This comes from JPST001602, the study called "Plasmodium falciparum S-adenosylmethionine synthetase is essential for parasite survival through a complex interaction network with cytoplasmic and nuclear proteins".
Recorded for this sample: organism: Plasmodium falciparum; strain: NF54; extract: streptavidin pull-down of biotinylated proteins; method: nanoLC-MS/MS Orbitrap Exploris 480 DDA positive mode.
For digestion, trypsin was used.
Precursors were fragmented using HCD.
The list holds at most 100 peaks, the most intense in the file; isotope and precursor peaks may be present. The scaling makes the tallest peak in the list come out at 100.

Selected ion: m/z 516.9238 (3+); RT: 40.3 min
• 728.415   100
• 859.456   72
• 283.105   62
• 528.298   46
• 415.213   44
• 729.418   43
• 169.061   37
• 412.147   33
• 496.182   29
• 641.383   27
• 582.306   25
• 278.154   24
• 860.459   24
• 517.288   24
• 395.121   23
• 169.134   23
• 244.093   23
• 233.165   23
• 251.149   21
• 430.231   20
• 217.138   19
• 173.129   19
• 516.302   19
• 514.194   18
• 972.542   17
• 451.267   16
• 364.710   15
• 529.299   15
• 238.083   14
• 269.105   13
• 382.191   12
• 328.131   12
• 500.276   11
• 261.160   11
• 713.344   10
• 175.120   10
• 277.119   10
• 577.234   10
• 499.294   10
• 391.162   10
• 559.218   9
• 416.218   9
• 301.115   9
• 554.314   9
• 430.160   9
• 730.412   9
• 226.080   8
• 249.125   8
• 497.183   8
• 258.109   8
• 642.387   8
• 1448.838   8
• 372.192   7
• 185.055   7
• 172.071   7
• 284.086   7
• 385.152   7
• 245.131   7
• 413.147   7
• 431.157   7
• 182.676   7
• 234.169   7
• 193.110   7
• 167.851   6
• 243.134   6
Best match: EGNEFLMSILHMK (high, 99%)
Chemical formula: C68H109N17O20S2; Monoisotopic mass: 1547.7476 Da; Explained intensity: 70%; Bonds covered: 9 of 12; Measured neutral mass: 1547.750 Da
Marked peaks:
169.061: b2-H2O
172.071: int(GN)
217.138: int(LM-CO)
233.165: int(FL-CO)
234.169: int(FL-CO) isotope
244.093: int(NE)
245.131: int(LM)
249.125: int(EF-CO)
251.149: int(LH)
261.160: int(FL)
269.105: int(HM)
277.119: int(EF)
278.154: y2
283.105: b3-H2O
284.086: b3-NH3
301.115: b3
364.710: y6++
382.191: int(LHM)
391.162: int(NEF)
412.147: b4-H2O
413.147: b4-H2O isotope
415.213: y3
416.218: y3 isotope
430.160: b4
430.231: y7++
451.267: int(SILH)
528.298: y4
529.299: y4 isotope
559.218: b5-H2O
577.234: b5
641.383: y5
642.387: y5 isotope
728.415: y6
729.418: y6 isotope
859.456: y7
860.459: y7 isotope
972.542: y8